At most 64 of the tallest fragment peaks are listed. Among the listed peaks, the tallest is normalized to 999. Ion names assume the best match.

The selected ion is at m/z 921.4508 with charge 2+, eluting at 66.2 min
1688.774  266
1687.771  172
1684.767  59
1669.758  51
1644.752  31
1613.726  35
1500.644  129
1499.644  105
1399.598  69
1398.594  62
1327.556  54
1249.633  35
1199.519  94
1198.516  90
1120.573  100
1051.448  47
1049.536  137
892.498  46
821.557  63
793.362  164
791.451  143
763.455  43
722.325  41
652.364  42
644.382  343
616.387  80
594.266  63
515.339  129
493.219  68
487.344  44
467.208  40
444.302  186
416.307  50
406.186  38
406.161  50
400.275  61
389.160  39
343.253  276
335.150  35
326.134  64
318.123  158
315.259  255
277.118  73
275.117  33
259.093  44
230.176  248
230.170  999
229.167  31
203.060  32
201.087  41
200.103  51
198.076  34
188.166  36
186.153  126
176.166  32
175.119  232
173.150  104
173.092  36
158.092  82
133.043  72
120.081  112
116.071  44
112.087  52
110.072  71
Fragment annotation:
| m/z | ion |
|---|---|
| 230.170 | cleaved tag |
| 644.382 | b4 |
| 343.253 | b1 |
| 315.259 | a1 |
| 175.119 | y1 |
| 444.302 | b2 |
| 793.362 | y7 |
| 318.123 | y2-NH3 |
| 791.451 | b5 |
| 1049.536 | b7 |
| 1500.644 | y13 M+1 |
| 515.339 | b3 |
| 120.081 | imm(F) |
| 1499.644 | y13 |
| 1120.573 | b8 |
| 1199.519 | y10 M+1 |
| 1198.516 | y10 |
| 158.092 | y1-NH3 |
| 616.387 | a4 |
| 277.118 | int(EF) |
| 133.043 | imm(C(cam)) |
| 1399.598 | y12 M+1 |
| 493.219 | y4 |
| 594.266 | y5 |
| 1398.594 | y12 |
| 1327.556 | y11 |
| 112.087 | imm(R-NH3) |
| 200.103 | int(AQ) |
| 416.307 | a2 |
| 406.161 | int(EFE) |
| 1051.448 | y9 |
| 487.344 | a3 |
| 259.093 | int(EE) |
| 763.455 | a5 |
| 201.087 | int(AE) |
| 722.325 | y6 |
| 389.160 | y3-NH3 |
| 406.186 | y3 |
| 173.092 | int(TA) |
| 335.150 | y2 |
Best hit: (+229.16)-LTAEFEEAQTSAC(+57.02)R
ID confidence: 0.99
Not ruled out: nothing close
Mods: a TMT 6/10/11-plex tag on the N-terminus and carbamidomethylation on C13 | Elemental formula: C74[13C]4H125N20[15N]O28S | Theoretical neutral mass: 1840.8828 Da | Explained intensity: 74% | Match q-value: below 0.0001 | Taxon: Homo sapiens | Observed mass: 1840.887 Da | Stretches of unproven order: none

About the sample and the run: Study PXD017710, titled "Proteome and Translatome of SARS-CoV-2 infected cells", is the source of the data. The sample was prepared from Homo sapiens. Recorded for this sample: run type: fraction series; material: cells; fraction: 2. Enzyme used for proteolysis: trypsin. Instrument used: Q Exactive HF. Fragmentation used: HCD.